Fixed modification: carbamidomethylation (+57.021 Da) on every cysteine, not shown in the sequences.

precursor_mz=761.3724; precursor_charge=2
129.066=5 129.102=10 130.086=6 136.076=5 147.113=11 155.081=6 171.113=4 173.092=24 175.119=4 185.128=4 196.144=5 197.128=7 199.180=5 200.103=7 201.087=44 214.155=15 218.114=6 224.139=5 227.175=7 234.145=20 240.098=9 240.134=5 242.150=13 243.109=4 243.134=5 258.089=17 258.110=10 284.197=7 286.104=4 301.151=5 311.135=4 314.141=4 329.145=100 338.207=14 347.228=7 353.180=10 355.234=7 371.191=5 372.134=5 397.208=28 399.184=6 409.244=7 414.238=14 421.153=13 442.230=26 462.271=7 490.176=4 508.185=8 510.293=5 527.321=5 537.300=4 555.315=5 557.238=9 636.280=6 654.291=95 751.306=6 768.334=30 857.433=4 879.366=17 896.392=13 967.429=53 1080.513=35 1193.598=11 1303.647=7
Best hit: AEQLLAQNPCYSK
ID confidence: high
Modified residues: only the fixed ones; Monoisotopic mass: 1520.7293 Da; Matched intensity: 86%; Bond coverage: 11 of 12; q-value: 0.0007; Measured neutral mass: 1520.730 Da; Residues whose order the peaks leave open: A1-E2
Identified fragments: {"y1-H2O": 129.102, "y1-NH3": 130.086, "imm Y": 136.076, "y1": 147.113, "a2": 173.092, "int(LA)": 185.128, "int(LL-CO)": 199.180, "int(AQ)": 200.103, "b2": 201.087, "int(QL-CO)": 214.155, "int(LL)": 227.175, "y2": 234.145, "int(EQ-H2O)": 240.098, "int(QL)": 242.150, "int(QN)": 243.109, "int(PC)": 258.089, "int(EQ)": 258.110, "a3": 301.151, "b3-H2O": 311.135, "b3": 329.145, "int(EQL-H2O)": 353.180, "int(QLL)": 355.234, "int(EQL)": 371.191, "int(NPC)": 372.134, "y3": 397.208, "a4": 414.238, "int(PCY)": 421.153, "b4": 442.230, "int(PCYS)": 508.185, "a5": 527.321, "b5-H2O": 537.300, "b5": 555.315, "y4": 557.238, "y5-H2O": 636.280, "y5": 654.291, "y6-NH3": 751.306, "y6": 768.334, "y7-NH3": 879.366, "y7": 896.392, "y8": 967.429, "y9": 1080.513, "y10": 1193.598, "y11-H2O": 1303.647}

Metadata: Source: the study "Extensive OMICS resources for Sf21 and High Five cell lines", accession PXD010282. Species listed for the study: Spodoptera frugiperda and Trichoplusia ni. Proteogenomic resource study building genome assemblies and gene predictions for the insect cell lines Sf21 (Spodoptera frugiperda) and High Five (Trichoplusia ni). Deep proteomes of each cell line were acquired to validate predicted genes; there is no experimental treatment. Proteins were proteolysed with trypsin. Fragment peaks have been charge-reduced to 1+ wherever their charge could be determined.